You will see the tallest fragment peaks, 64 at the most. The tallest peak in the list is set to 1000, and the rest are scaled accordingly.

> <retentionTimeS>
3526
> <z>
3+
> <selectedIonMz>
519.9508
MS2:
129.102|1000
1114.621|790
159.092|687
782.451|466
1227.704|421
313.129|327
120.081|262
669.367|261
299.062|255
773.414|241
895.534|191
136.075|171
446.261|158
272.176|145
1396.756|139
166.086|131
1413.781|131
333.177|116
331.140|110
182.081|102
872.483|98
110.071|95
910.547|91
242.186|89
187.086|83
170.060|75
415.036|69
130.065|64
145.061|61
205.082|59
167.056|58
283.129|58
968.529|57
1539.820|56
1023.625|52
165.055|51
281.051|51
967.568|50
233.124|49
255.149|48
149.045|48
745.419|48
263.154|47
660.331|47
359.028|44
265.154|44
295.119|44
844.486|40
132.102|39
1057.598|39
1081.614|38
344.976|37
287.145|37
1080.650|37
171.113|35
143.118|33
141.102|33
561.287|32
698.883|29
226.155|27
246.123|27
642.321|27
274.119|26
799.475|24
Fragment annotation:
205.082,y2
333.177,y3
446.261,y4
561.287,y5
1057.598,y9
1114.621,y10
1227.704,y11
1413.781,y12
145.061,b2
331.140,b3
1396.756,y12-NH3
698.883,y12-NH3++
313.129,b3-H2O
159.092,Imm-W
Putative peptide: GSWIGLRNLDLKGE
Probability: 99%
Next best: none in contention
Precursor error: -0.3 ppm; From protein: Low affinity immunoglobulin epsilon Fc receptor (FCER2, P06734); Location: 218-231; Species: Homo sapiens; Order not fixed by the main ion series: G1-S2, L6-L9, G13-E14

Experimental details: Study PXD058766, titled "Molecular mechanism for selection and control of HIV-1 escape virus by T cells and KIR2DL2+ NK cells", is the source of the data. Organisms in this study: Homo sapiens and Human immunodeficiency virus 1. Sample details: strain: CD4.221-C*12:02; material: B lymphoblastoid cells; treatment: HIV-1 NL4-3 PolV472A infection; genotype: virus Pol V472A mutant; time: 3 days post infection; extract: HLA class I peptides (W6/32 immunoprecipitation); fraction: even fraction pool. Take into account that no protease digestion was applied to these peptides. These spectra were measured on Q Exactive HF.